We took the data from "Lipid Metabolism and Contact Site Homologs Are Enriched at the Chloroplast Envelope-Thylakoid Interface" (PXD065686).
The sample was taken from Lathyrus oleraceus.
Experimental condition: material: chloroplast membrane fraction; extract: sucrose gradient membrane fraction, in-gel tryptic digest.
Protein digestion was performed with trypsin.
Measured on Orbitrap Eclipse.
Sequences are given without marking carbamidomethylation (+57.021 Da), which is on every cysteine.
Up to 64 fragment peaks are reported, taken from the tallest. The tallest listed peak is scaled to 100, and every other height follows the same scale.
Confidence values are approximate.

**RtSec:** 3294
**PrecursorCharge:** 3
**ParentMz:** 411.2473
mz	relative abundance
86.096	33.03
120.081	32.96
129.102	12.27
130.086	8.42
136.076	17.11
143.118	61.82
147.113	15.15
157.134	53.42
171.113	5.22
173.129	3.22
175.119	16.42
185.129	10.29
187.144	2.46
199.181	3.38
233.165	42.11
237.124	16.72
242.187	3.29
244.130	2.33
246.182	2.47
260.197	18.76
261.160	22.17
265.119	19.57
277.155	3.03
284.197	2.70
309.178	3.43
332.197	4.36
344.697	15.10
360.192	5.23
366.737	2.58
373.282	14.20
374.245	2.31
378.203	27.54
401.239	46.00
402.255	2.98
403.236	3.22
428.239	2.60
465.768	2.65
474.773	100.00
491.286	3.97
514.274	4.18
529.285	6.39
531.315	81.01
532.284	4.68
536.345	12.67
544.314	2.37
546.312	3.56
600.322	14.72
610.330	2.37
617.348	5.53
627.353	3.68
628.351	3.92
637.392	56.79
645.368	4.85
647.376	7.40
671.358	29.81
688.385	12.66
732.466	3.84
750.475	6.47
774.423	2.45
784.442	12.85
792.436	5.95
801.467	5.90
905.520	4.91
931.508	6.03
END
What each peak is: 86.096: L/I immonium, 120.081: F immonium, 143.118: a2, 157.134: internal LA-CO, 171.113: b2, 175.119: y1, 185.129: internal LA, 233.165: internal IF-CO, 244.130: internal AAT, 261.160: internal IF, 284.197: b3, 309.178: y5 2+, 332.197: internal FLA, 344.697: y6 2+, 374.245: internal IIF, 401.239: y7 2+, 403.236: internal FLAA, 428.239: y3-NH3, 465.768: y8-H2O 2+, 474.773: y8 2+, 529.285: y4-NH3, 531.315: y9 2+, 546.312: y4, 600.322: y5-NH3, 617.348: y5, 671.358: y6-NH3, 688.385: y6, 784.442: y7-NH3, 801.467: y7, 931.508: y8-NH3
Plausible peptides:
#1 GIIFLAATNRR, 0.99
Modified residues: none; Calculated monoisotopic mass: 1230.7197 Da; Precursor mass error: +0.3 ppm; Backbone bonds with an ion: 7 of 10; Protein match: Inactive ATP-dependent zinc metalloprotease FTSHI 1 (KIW84_070709, A0A9D4VH19); Position in protein: 552-562; Neutral mass: 1230.720 Da; Order not fixed by the main ion series: G1-I2, T8-R10